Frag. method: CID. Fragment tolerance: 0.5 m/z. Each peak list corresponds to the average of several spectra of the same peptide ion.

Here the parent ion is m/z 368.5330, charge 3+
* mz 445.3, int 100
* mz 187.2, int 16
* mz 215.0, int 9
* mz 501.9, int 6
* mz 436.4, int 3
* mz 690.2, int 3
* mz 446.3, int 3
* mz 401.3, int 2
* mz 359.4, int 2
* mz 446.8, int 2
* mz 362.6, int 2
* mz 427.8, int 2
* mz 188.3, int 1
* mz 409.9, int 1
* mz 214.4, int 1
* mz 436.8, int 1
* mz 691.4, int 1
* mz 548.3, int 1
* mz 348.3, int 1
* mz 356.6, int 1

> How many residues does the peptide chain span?
It contains 10 residues.

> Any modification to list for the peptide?
No.

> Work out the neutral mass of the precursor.
1102.577 Da, which is the difference m/z − 1.00728 multiplied by 3.

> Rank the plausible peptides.
TLAQAATHYK 99%

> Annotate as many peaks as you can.
187.2 is a2 | 215.0 is b2 | 445.3 is y8^2 | 501.9 is y9^2 | 690.2 is y6

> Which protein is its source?
Methyl-accepting chemotaxis protein II (tar, P07017), residues 96 to 105.

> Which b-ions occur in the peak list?
b2.

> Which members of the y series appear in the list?
y6, y8 and y9.

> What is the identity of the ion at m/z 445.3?
m/z 445.3: y8^2, the last 8 residues (AQAATHYK), charge 2+.